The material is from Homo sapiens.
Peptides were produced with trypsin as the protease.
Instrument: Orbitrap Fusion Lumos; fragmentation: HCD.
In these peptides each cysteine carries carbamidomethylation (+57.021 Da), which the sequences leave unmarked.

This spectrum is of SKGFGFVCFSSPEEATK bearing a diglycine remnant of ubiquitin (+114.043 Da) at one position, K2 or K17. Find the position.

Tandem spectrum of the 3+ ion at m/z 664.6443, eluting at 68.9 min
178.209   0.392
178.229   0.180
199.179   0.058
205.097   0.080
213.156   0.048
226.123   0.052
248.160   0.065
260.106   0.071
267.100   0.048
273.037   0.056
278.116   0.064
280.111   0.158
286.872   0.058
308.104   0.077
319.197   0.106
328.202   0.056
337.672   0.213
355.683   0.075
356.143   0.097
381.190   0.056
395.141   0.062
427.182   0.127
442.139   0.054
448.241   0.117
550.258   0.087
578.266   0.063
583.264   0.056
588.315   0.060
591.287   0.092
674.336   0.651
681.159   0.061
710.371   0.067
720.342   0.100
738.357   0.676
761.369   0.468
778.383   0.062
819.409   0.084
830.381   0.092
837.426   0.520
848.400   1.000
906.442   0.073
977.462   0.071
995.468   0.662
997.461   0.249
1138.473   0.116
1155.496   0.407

Ion(s) b6 at 738.357, y8 at 848.400 and y9 at 995.468: match for K2, no match for K17. The modification is assigned to K2: SK[+114.0429]GFGFVCFSSPEEATK.

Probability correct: 99%
Marked peaks: 205.097 = internal GF, 248.160 = y2, 260.106 = internal VC, 280.111 = internal CF-28, 308.104 = internal CF, 319.197 = y3, 337.672 = y6^2, 356.143 = internal PEE, 381.190 = y7^2, 395.141 = internal CFS, 427.182 = internal PEEA, 448.241 = y4, 591.287 = b5, 674.336 = y6, 720.342 = b6-18, 738.357 = b6, 761.369 = y7, 819.409 = b7-18, 830.381 = y8-18, 837.426 = b7, 848.400 = y8, 977.462 = y9-18, 995.468 = y9, 997.461 = b8, 1138.473 = y10-17, 1155.496 = y10